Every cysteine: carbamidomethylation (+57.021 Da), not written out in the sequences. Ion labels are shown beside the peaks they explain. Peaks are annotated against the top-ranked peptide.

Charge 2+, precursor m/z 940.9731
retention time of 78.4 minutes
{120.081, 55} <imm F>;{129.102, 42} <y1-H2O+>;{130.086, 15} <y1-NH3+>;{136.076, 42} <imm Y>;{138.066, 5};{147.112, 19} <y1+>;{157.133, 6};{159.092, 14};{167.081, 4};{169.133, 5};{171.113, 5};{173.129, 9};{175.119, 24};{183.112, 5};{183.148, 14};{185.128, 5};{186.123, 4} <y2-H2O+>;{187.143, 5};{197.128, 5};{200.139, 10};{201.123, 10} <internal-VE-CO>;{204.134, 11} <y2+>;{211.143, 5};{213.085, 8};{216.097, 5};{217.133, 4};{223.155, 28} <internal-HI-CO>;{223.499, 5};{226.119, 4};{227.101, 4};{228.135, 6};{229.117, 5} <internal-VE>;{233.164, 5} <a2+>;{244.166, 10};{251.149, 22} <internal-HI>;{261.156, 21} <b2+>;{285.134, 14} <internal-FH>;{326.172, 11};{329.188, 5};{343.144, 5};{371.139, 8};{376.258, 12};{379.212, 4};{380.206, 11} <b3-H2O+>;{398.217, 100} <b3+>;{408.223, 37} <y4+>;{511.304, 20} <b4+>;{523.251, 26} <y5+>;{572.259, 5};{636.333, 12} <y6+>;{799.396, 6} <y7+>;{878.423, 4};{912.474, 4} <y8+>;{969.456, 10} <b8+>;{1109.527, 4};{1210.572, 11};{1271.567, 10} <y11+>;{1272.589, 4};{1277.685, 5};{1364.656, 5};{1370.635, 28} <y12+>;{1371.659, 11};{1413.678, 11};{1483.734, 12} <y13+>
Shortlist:
1. IFHIVEDDLYIDFGGK, 99%
Modifications: none | Molecular formula: C89H129N19O26 | Theoretical neutral mass: 1879.9356 Da | Mass error: -2.1 ppm | Explained intensity: 68% | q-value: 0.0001 | Species: Mus musculus

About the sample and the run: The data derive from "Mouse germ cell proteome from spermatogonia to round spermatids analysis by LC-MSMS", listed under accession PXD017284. Taxon: Mus musculus. Sample details: material: male germ cells; fraction: fraction 3. Peptides were generated by digestion with trypsin. The mass spectrometer used was Q Exactive HF, with HCD as the fragmentation method.